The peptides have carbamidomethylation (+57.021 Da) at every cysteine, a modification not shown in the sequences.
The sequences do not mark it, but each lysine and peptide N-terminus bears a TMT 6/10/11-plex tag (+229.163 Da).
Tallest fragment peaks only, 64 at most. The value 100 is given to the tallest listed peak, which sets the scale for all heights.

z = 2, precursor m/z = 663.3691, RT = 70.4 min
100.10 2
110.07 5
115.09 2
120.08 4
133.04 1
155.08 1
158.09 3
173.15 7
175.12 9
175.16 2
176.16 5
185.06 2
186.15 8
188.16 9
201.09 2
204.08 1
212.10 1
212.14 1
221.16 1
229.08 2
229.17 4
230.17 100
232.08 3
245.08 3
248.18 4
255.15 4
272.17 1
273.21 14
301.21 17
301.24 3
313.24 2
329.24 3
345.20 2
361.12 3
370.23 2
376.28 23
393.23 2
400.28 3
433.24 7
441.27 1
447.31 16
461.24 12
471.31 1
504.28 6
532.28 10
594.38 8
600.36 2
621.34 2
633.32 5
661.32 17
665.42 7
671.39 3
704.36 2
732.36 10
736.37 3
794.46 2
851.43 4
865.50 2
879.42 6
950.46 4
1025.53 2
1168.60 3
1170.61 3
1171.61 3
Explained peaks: 120.08 is F immonium, 133.04 is C(cam) immonium, 201.09 is internal AE, 204.08 is internal CA-28, 230.17 is whole tag, 232.08 is internal CA, 273.21 is a(1), 301.21 is b(1), 361.12 is internal CAE, 376.28 is y(1), 433.24 is a(2), 447.31 is y(2), 461.24 is b(2), 504.28 is a(3), 532.28 is b(3), 594.38 is y(3), 633.32 is a(4), 661.32 is b(4), 665.42 is y(4), 704.36 is a(5), 732.36 is b(5), 794.46 is y(5), 851.43 is a(6), 865.50 is y(6), 879.42 is b(6), 950.46 is b(7), 1025.53 is y(7)
Best candidate: ACAEAFAK
Certainty: 99%
Calculated monoisotopic mass: 1324.7215 Da
Mass error: +1.6 ppm
Explained intensity: 71%
Bond coverage: 7 of 7
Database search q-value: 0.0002
Observed mass: 1324.724 Da
Order taken from the database: none

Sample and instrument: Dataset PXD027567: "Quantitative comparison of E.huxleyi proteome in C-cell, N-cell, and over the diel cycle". The sample was sourced from Emiliania huxleyi. The proteins underwent trypsin digestion. Fragmentation: HCD; instrument: Q Exactive HF.